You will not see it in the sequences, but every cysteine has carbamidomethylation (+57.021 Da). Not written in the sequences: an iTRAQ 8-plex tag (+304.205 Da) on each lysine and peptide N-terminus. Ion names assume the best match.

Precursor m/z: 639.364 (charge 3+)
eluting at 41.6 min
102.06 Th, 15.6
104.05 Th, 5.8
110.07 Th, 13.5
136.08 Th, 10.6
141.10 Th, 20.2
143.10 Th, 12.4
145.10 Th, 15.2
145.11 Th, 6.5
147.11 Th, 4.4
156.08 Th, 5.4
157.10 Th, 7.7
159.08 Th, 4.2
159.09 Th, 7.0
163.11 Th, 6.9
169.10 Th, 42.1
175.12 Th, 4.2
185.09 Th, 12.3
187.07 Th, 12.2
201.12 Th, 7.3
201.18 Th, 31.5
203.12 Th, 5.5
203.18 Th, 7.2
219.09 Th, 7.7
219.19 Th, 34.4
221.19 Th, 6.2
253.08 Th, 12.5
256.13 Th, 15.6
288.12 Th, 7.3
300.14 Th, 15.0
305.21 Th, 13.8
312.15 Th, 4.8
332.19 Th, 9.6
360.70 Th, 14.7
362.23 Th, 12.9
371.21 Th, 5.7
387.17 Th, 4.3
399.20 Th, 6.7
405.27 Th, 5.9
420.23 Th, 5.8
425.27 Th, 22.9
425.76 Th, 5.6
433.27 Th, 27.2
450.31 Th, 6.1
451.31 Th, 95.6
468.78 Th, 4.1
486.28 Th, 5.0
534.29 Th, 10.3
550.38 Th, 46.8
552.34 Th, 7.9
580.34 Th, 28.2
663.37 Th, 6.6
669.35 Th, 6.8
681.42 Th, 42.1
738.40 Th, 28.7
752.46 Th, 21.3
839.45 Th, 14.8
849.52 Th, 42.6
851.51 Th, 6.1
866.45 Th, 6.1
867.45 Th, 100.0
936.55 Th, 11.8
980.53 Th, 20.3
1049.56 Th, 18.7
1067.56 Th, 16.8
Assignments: y1 +K 451.31, y2 +V 550.38, y3 +M 681.42, y4 +A 752.46, y5 +P 849.52, y5++ 425.27, y6 +S 936.55, y6++ 468.78, b1 +G 362.23, b2 +A 433.27, b3 +F 580.34, b5 +TG 738.40, b6 +E 867.45, b7 +I 980.53, b8 +S 1067.56, b4-H2O 663.37, b8-H2O 1049.56, a2 405.27, a3 552.34, a6 839.45, internal PA-CO 141.10, internal SP-CO 157.10, internal TG 159.08, internal PA 169.10, internal SP 185.09, internal GE 187.07, internal IS 201.12, internal SPA 256.13, internal TGE 288.12, internal PAM 300.14, internal SPAM 387.17, internal PAMV 399.20, E immonium 102.06, M immonium 104.05, tag ion 305.21
Candidates:
1. GAFTGEISPAMVK, probability 0.99
Modifications: only the fixed ones
Calculated monoisotopic mass: 1915.0698 Da
Explained intensity: 73%
Observed mass: 1915.070 Da
Residues the ladder does not order: T4-G5

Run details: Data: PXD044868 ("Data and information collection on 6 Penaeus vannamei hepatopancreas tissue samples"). Sample origin: Penaeus vannamei. Recorded for this sample: material: hepatopancreas; treatment: white spot syndrome virus infection; time: 12 h post infection. Protease for the digest: trypsin. MS instrument: Q Exactive HF.